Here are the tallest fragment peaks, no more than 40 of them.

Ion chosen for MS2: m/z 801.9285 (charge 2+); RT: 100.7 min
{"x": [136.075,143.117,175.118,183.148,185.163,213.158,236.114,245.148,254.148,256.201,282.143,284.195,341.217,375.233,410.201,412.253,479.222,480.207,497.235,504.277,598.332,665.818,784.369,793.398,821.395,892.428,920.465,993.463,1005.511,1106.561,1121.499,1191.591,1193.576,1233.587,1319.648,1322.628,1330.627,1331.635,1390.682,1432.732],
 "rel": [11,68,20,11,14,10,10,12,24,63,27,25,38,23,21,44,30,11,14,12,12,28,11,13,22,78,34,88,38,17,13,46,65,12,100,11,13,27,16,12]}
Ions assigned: y1 +R = 175.118, y3 +SL = 375.233, y7 = 821.395, y8 +A = 892.428, y9 +L = 1005.511, y10 +W = 1191.591, y12 +GA = 1319.648, y13 +L = 1432.732, b2 +[Carbamidomethyl]-IL = 284.195, b3 +G = 341.217, b4 +A = 412.253, b5 +W = 598.332, a1 = 143.117, a2 = 256.201
ID: [Carbamidomethyl]-ILGAWLAEETSSLR
Confidence: 85%
Competing matches: none of these (confidence 15%)
Chemical formula: C71H115N19O23
Mass error: +0.7 ppm
Bond coverage: 9 of 13
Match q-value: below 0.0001
Protein's organism: Homo sapiens
Precursor neutral mass: 1601.842 Da
Residues the ladder does not order: E8-S11, S12-L13

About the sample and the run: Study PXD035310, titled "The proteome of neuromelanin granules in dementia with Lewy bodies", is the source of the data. The sample derives from Homo sapiens. Proteins were subjected to digestion with trypsin. Fragmentation: HCD; instrument: Orbitrap Fusion Lumos.